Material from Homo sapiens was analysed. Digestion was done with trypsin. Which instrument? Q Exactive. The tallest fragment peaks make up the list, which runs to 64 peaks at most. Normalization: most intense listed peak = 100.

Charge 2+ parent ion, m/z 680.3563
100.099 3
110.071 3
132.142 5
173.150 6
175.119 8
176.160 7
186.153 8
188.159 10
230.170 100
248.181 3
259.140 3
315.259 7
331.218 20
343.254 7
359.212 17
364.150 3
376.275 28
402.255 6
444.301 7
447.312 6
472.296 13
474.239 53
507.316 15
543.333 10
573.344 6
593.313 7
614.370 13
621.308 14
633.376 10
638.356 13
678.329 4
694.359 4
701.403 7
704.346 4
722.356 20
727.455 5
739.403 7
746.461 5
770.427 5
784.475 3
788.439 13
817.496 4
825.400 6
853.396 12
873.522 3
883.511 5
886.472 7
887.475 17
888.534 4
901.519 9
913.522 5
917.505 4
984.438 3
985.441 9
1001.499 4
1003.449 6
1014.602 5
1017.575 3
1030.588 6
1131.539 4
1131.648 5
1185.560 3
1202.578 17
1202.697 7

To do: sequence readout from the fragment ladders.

The precursor has m/z 680.3563 and charge 2+, which gives a neutral mass of 1358.698 Da.

Series: y; read from: C-terminus; start: water plus a proton (19.018):
y1 376.275: +357.257 = K(+229.16)
y2 507.316: +131.041 = M
y3 638.356: +131.040 = M
y4 739.403: +101.047 = T
y5 886.472: +147.069 = F
y6 1001.499: +115.027 = D
MH+ minus the last y ion: 358.21 = E with the terminal +229.16

b series, N-terminal end first, starting from the mass of a proton (1.007):
b1 359.212: +358.205 = E with the terminal +229.16
b2 474.239: +115.027 = D
b3 621.308: +147.069 = F
b4 722.356: +101.048 = T
b5 853.396: +131.040 = M
b6 984.438: +131.042 = M
Delta (MH+ - H2O - last b): 357.26 = K(+229.16)

With a calculated mass of 1358.698 Da, (+229.16)-EDFTMMK(+229.16) is the matched peptide.

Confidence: 99%
Fragment annotation: cleaved tag at 230.170, a1 at 331.218, b1 at 359.212, int DFT at 364.150, y1 at 376.275, b2 at 474.239, y2 at 507.316, a3 at 593.313, b3 at 621.308, y3 at 638.356, a4 at 694.359, b4-H2O at 704.346, b4 at 722.356, y4 at 739.403, a5 at 825.400, b5 at 853.396, y5 at 886.472, b6 at 984.438, y6 at 1001.499